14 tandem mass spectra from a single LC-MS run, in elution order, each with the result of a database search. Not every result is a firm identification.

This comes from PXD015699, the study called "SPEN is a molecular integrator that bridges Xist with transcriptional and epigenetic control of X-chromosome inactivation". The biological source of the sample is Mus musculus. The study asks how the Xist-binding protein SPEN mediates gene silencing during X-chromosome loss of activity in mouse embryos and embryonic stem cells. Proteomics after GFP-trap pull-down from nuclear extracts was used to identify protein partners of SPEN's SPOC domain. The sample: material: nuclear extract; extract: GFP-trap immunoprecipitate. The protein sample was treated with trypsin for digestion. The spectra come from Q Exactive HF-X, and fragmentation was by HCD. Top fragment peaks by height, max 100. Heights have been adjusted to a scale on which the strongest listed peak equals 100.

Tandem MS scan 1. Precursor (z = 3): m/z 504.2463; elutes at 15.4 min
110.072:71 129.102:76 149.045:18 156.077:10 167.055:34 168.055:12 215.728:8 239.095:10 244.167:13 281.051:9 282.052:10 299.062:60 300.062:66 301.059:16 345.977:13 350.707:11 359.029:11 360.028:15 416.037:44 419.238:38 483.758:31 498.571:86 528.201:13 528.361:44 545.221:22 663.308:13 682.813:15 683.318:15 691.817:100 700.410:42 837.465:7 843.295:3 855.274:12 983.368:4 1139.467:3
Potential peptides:
#1 KGDEDEHGDKRPK: firm
Modifications: none; Precursor error: -0.1 ppm; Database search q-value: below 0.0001; Order not fixed by the main ion series: D3-D5, G8-D9, K10-R11
Labelled peaks:
110.072: imm(H)
129.102: y1-H2O
244.167: y2
350.707: y6 2+
419.238: y7 2+
483.758: y8 2+
498.571: parent-NH3 3+
528.361: y4
545.221: b5
663.308: y11 2+
682.813: b12 2+
683.318: b12 2+ 13C
691.817: y12 2+
700.410: y6
837.465: y7
983.368: b9

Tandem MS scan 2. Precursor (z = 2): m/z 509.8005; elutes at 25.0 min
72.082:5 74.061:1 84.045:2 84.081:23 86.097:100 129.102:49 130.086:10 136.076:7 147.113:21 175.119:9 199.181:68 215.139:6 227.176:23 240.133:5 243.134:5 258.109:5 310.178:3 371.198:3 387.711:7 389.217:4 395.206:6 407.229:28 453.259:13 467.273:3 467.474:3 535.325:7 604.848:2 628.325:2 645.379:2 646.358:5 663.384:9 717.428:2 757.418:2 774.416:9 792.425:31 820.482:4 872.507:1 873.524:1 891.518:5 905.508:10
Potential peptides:
#1 LLEQKPYK: firm
Modifications: none; Precursor error: +0.6 ppm; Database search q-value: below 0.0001; Order not fixed by the main ion series: none
Labelled peaks:
84.045: imm(E-H2O)
84.081: imm(K-NH3)
86.097: imm(L/I)
129.102: y1-H2O
130.086: y1-NH3
136.076: imm(Y)
147.113: y1
199.181: a2
215.139: internal LE-CO
227.176: b2
243.134: internal LE
258.109: internal EQ
310.178: y2
387.711: y6-H2O 2+
389.217: y3-H2O
407.229: y3
453.259: y7 2+
535.325: y4
646.358: y5-NH3
663.384: y5
774.416: y6-H2O
792.425: y6
905.508: y7

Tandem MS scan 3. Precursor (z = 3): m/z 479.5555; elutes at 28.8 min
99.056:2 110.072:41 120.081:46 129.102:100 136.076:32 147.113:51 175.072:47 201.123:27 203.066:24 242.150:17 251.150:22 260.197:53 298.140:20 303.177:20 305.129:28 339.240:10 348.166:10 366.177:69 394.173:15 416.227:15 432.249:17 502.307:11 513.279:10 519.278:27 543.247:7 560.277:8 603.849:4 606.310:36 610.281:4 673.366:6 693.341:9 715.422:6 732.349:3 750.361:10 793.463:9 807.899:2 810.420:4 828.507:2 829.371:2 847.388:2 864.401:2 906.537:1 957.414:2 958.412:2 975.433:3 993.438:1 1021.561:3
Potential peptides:
#1 DSLQENGSSSGDLK: firm
Modifications: none; Precursor error: +1.4 ppm; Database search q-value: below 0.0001; Order not fixed by the main ion series: D1-S2, L3-E5, G11-D12
Labelled peaks:
129.102: y1-H2O
147.113: y1
175.072: a2
203.066: b2
260.197: y2
298.140: b3-H2O
432.249: y4
519.278: y5
606.310: y6
693.341: y7
732.349: y8-H2O
750.361: y8
864.401: y9
975.433: y10-H2O

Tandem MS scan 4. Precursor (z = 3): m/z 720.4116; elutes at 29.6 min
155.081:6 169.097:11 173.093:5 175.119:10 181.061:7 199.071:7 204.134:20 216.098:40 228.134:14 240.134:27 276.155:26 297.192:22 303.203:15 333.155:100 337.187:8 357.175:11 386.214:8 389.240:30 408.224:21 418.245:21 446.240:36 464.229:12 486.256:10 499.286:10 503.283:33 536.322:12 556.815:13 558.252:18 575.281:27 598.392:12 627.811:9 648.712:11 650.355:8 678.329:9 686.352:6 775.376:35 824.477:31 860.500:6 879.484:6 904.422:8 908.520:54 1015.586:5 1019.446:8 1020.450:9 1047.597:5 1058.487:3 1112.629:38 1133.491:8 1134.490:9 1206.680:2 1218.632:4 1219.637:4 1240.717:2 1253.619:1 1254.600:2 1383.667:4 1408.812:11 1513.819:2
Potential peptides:
#1 SQKPAPAAPAKPGTSTAPVVVGK: firm
Modifications: none; Precursor error: +0.9 ppm; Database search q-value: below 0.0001; Order not fixed by the main ion series: S1-Q2, P4-A5, P6-A8, P9-A10, G13-A17, P18-V19, G22-K23
Labelled peaks:
199.071: b2-NH3
204.134: y2
216.098: b2
240.134: internal APA
297.192: internal KPA
303.203: y3
337.187: internal PAPA
357.175: internal STAP
408.224: internal PAPAA
499.286: y11-H2O 2+
536.322: internal PAAPAK
556.815: y12 2+
598.392: y6
648.712: y21 3+
824.477: y18 2+
879.484: b19 2+
908.520: y20 2+
1015.586: y11
1047.597: b11
1112.629: y12
1240.717: y13
1408.812: y15
Probably co-isolated: TAGRPGKENINDEPVDMSAR [z=3] - b2 173.093, y1 175.119, b4 386.214, y4 464.229, y7 775.376, y8 904.422, y9 1019.446, y10 1133.491, b12 1253.619

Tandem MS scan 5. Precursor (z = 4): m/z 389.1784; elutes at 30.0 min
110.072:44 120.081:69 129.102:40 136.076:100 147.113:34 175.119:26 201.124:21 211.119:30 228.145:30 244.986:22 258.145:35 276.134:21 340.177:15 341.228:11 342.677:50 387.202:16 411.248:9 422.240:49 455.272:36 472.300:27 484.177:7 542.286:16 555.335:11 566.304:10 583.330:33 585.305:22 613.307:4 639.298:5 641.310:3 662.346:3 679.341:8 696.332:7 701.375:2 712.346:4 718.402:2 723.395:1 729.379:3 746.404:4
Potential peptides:
#1 HGSSDDYLHMVHR: good
Modifications: none; Precursor error: +0.2 ppm; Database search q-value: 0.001; Order not fixed by the main ion series: H1-D5, D6-L8, V11-H12
Labelled peaks:
110.072: imm(H)
136.076: imm(Y)
175.119: y1
340.177: y5 2+
411.248: y3
484.177: b5
542.286: y4
679.341: y5

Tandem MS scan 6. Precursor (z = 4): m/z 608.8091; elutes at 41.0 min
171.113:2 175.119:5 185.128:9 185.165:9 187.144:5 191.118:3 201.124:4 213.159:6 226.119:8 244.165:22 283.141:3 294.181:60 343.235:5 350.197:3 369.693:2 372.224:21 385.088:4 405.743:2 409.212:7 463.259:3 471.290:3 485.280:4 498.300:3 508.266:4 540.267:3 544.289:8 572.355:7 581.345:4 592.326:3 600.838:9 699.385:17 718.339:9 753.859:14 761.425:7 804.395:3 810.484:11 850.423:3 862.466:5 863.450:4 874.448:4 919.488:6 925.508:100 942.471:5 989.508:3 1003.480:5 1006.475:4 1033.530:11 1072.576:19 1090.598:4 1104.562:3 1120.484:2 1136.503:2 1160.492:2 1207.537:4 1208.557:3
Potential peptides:
#1 GNKPGGPQLDHYGNAVQPMVPQK: tentative
Labelled peaks:
283.141: b3-NH3
350.197: y6 2+
372.224: y3
471.290: y4
699.385: y6
718.339: b14 2+
753.859: b15 2+

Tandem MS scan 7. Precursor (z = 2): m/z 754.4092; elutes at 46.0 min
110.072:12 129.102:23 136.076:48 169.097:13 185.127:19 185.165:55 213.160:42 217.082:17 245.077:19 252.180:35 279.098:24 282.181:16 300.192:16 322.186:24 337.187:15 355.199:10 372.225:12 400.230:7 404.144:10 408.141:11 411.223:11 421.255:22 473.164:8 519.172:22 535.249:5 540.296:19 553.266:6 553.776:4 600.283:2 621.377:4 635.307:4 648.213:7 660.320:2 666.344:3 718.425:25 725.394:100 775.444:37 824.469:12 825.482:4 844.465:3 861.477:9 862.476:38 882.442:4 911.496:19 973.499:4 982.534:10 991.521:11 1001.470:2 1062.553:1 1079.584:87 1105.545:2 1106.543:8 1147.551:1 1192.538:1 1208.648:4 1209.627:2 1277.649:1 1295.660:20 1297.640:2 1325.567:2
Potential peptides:
#1 LVSEPASVPVEQPR: firm
Modifications: none; Precursor error: -0.2 ppm; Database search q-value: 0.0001; Order not fixed by the main ion series: L1-V2, P9-E11, Q12-R14
Labelled peaks:
169.097: internal PA
185.165: a2
213.160: b2
217.082: internal SE
282.181: b3-H2O
300.192: b3
355.199: internal PASV
400.230: y3
411.223: b4-H2O
540.296: y10 2+
666.344: b7-H2O
725.394: y6
824.469: y7
911.496: y8
982.534: y9
1062.553: y10-NH3
1079.584: y10
1277.649: y12-H2O
1295.660: y12

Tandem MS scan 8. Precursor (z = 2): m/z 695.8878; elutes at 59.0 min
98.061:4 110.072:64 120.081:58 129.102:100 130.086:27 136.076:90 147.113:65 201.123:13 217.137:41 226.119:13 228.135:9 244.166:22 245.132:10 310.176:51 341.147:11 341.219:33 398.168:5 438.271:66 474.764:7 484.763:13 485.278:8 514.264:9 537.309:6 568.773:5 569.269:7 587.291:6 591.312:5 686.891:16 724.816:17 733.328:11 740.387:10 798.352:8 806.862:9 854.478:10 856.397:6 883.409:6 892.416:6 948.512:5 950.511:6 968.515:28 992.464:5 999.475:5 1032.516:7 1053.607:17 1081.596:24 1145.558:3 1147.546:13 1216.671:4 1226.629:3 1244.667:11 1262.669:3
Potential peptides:
#1 EGAIDRLVNIYK: good
Modifications: none; Precursor error: -0.4 ppm; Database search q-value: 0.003; Order not fixed by the main ion series: E1-V8
Labelled peaks:
129.102: y1-H2O
130.086: y1-NH3
136.076: imm(Y)
147.113: y1
310.176: y2
484.763: b9 2+
537.309: y4
686.891: parent-H2O 2+
854.478: b8
950.511: b9-H2O
968.515: b9
1053.607: a10
1081.596: b10
1216.671: a11
1244.667: b11

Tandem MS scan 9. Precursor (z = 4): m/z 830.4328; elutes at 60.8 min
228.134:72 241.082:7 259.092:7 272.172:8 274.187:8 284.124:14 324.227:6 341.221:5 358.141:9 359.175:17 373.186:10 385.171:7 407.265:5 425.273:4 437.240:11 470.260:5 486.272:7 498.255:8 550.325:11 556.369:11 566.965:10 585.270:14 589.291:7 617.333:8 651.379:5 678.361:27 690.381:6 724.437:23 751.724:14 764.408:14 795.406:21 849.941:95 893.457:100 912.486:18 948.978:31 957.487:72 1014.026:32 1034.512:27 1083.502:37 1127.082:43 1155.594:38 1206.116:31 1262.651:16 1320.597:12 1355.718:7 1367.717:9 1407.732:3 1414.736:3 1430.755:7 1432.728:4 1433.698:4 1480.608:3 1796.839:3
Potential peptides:
#1 VQMPEPLLTGPEIQSPTSTEQSVTPDRKPR: good
Modifications: none; Precursor error: +2.9 ppm; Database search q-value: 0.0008; Order not fixed by the main ion series: V1-Q2, P4-E5, P6-L7, P11-E12, P16-D26, R27-K28, P29-R30
Labelled peaks:
228.134: b2
272.172: y2
284.124: internal GPE
324.227: internal PLL
358.141: internal MPE
359.175: b3
385.171: internal TGPE
425.273: internal PLLT
437.240: internal PEPL
550.325: internal PEPLL
556.369: y4
566.965: y15 3+
585.270: b5
751.724: y20 3+
795.406: b7
849.941: y15 2+
893.457: y16 2+
948.978: y17-NH3 2+
957.487: y17 2+
1014.026: y18 2+
1127.082: y20 2+
1155.594: y21 2+
1206.116: y22 2+
1262.651: y23 2+
1367.717: y25 2+

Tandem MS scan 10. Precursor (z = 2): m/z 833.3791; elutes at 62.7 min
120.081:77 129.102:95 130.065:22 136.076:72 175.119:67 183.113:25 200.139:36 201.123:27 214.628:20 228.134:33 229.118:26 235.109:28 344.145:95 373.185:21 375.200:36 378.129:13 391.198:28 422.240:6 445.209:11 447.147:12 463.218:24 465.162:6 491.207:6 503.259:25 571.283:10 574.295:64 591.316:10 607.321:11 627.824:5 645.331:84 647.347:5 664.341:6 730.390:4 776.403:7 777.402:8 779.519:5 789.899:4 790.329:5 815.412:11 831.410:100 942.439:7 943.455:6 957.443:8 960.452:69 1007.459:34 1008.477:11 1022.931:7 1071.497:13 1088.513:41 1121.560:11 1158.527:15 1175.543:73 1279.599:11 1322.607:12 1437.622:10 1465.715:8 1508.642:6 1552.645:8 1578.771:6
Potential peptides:
#1 IDDFSQEWAAQAER: firm
Modifications: none; Precursor error: +0.4 ppm; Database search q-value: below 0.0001; Order not fixed by the main ion series: I1-D2, A12-E13
Labelled peaks:
120.081: imm(F)
175.119: y1
201.123: a2
229.118: b2
235.109: internal FS
344.145: b3
375.200: y3
378.129: internal DDF
463.218: a4
465.162: internal DDFS
491.207: b4
503.259: y4
574.295: y5
645.331: y6
831.410: y7
942.439: y8-H2O
960.452: y8
1071.497: y9-NH3
1088.513: y9
1158.527: y10-NH3
1175.543: y10
1322.607: y11
1437.622: y12

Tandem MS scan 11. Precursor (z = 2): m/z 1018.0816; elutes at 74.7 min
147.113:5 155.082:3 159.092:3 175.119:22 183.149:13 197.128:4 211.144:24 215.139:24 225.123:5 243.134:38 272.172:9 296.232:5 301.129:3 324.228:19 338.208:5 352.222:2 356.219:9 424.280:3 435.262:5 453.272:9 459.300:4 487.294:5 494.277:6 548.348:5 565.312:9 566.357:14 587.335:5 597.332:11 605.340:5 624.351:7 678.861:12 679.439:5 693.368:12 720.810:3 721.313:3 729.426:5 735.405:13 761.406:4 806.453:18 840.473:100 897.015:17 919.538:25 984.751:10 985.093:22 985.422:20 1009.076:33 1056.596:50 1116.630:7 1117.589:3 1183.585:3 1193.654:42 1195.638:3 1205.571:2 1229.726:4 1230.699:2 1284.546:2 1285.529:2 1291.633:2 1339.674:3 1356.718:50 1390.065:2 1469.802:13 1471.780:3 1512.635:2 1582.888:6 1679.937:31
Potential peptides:
#1 ELLPLIYHHLLQAGYVR: firm
Modifications: none; Precursor error: +3.5 ppm; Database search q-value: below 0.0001; Order not fixed by the main ion series: E1-L2, G14-V16
Labelled peaks:
175.119: y1
183.149: internal LP-CO
211.144: internal LP
215.139: a2
225.123: b2-H2O
243.134: b2
301.129: internal YH
324.228: internal LLP
338.208: b3-H2O
356.219: b3
435.262: b4-H2O
453.272: b4
487.294: internal PLIY
494.277: y4
548.348: b5-H2O
565.312: y5
566.357: b5
597.332: y10 2+
624.351: internal PLIYH
678.861: y11 2+
679.439: b6
693.368: y6
735.405: y12 2+
761.406: internal PLIYHH
806.453: y7
840.473: y14 2+
897.015: y15 2+
919.538: y8
1009.076: parent-H2O 2+
1056.596: y9
1116.630: b9
1193.654: y10
1356.718: y11
1469.802: y12
1582.888: y13
1679.937: y14

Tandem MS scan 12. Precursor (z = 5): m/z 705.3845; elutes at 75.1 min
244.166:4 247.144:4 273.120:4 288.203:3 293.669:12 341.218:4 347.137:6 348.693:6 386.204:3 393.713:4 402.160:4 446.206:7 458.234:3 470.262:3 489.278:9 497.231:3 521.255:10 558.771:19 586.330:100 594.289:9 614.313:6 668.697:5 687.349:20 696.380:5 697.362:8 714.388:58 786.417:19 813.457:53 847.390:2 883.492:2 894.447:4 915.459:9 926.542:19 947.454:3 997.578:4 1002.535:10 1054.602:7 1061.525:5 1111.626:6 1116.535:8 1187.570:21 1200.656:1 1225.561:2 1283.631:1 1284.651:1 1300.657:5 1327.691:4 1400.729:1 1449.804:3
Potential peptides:
#1 TILPHDPTADVFVIPAEEKPVEIQWVKPEPK: tentative
Labelled peaks:
244.166: y2
470.262: y4
668.697: y17 3+
883.492: y7
1002.535: y17 2+
1061.525: b10
1449.804: y12

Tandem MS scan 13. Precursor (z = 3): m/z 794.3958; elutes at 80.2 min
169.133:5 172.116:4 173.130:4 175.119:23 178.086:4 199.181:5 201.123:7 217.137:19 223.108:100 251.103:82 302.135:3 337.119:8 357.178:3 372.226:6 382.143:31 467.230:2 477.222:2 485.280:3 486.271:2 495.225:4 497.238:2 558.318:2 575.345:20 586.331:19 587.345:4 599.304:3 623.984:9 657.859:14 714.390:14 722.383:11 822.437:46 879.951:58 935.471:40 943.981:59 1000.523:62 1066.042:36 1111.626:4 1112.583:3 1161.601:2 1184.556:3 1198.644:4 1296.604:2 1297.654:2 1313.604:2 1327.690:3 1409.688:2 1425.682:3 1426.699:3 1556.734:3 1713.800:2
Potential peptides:
#1 SYMLQDSLEHVQLFDLMRR: firm
Modifications: none; Precursor error: -0.5 ppm; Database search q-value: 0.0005; Order not fixed by the main ion series: S1-Y2, S7-L8, H10-D15, L16-R18
Labelled peaks:
173.130: internal SL-CO
175.119: y1
201.123: internal SL
223.108: a2
251.103: b2
357.178: internal LQD
382.143: b3
467.230: a4
495.225: b4
558.318: y4-NH3
575.345: y4
657.859: y10 2+
722.383: y11 2+
822.437: y13 2+
879.951: y14 2+
935.471: y15-NH3 2+
943.981: y15 2+
1000.523: y16 2+
1066.042: y17 2+

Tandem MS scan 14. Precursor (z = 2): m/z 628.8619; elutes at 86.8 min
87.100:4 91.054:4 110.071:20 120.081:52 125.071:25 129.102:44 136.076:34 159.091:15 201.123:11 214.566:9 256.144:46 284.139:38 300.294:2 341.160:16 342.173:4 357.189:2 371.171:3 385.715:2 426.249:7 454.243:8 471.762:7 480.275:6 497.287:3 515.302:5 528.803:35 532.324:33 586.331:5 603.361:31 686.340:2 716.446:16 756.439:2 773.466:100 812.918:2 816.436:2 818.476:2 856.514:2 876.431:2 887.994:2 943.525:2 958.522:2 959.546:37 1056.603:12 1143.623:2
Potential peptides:
#1 LSPWGLAPLFR: firm
Modifications: none; Precursor error: +1.2 ppm; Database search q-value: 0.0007; Order not fixed by the main ion series: P8-R11
Labelled peaks:
120.081: imm(F)
159.091: imm(W)
201.123: b2
256.144: internal PW-CO
284.139: internal PW
341.160: internal PWG
357.189: internal WGL
371.171: internal SPW
454.243: internal PWGL
471.762: y8-NH3 2+
480.275: y8 2+
515.302: y4-NH3
528.803: y9 2+
532.324: y4
586.331: y5-NH3
603.361: y5
716.446: y6
756.439: y7-NH3
773.466: y7
959.546: y8
1056.603: y9
1143.623: y10